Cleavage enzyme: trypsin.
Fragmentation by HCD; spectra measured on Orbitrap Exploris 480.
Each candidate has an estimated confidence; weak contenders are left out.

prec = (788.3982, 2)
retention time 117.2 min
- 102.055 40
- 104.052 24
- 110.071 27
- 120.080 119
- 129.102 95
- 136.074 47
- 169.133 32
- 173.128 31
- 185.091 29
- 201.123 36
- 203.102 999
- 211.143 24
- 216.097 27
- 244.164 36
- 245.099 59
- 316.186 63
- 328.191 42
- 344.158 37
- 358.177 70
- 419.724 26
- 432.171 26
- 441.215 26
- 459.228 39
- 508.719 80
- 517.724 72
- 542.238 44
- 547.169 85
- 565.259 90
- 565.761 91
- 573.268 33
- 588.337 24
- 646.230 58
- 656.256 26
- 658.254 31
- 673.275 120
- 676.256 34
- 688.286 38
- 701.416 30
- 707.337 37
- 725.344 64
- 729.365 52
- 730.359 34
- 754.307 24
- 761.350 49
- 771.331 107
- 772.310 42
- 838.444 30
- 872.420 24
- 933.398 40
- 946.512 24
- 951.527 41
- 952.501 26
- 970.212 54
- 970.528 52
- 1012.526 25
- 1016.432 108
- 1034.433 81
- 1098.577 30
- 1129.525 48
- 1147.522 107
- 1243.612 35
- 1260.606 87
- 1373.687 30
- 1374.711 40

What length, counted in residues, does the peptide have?
14 residues in total.

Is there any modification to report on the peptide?
Yes. The peptide carries the following: carbamidomethylation on C1.

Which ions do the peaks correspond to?
y2 +PS 203.10
y3 +L 316.19
b5 542.24
b6 +M 673.28
b8 +PY 933.40
b9 +T 1034.43
b10 +L 1147.52
b11 +L 1260.61
b12 +L 1373.69
y2-H2O 185.09
b6-NH3 656.26
b9-H2O 1016.43
b10-H2O 1129.53
LP internal 211.14
PYTLL internal 588.34
PYTLLL internal 701.42
Imm-M 104.05
Imm-Y 136.07

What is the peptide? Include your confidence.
{"C[Carbamidomethyl]GPVQMPYTLLLPS": "99%"}

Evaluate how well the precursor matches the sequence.
m/z (calc) = 788.3991; error = -1.2 ppm.